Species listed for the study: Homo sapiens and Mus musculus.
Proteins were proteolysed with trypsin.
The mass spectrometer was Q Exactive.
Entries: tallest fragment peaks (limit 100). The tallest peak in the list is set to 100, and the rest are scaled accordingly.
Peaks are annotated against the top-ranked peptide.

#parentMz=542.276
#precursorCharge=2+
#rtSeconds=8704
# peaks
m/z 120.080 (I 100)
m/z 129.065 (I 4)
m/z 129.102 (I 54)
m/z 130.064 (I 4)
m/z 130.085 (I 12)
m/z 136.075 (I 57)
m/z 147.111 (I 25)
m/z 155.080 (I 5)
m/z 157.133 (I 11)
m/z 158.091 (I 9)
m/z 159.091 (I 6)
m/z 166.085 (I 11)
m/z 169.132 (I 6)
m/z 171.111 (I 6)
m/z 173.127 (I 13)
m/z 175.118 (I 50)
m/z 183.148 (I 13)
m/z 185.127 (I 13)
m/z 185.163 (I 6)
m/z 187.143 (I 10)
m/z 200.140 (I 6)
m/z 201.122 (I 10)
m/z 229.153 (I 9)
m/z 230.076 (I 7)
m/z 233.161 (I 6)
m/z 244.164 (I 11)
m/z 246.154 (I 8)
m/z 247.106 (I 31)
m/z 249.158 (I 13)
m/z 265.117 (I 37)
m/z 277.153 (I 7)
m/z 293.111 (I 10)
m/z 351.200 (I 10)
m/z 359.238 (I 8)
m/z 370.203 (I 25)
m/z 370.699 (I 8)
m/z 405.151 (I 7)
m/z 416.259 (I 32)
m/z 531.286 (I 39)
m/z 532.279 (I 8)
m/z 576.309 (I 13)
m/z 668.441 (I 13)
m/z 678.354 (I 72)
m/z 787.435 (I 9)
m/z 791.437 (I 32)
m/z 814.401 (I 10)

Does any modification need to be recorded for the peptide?
No, there is none to report.

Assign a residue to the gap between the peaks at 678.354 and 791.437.
The observed gap, 113.083, agrees with the residue mass of leucine or isoleucine (L/I), 113.084.

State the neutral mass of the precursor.
Result 1082.537 Da; calc: (m/z − 1.00728) × 2.

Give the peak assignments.
y1 at 175.118 | y3 at 416.259 | y4 at 531.286 | y5 at 678.354 | y6 at 791.437 | b2 at 293.111 | y1-NH3 at 158.091 | a2 at 265.117 | int. YI-CO at 249.158 | int. YI at 277.153 | immonium F at 120.080 | immonium Y at 136.075

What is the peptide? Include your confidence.
1. EYIFDQLR (prob. 99%)

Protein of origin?
Cytosolic phospholipase A2 gamma (PLA2G4C, Q9UP65, Homo sapiens), residues 251 to 258.

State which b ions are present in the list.
b2.

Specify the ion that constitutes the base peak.
The ion immonium F gives the peak at m/z 120.080; it corresponds to the immonium ion of phenylalanine.

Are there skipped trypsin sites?
It has none.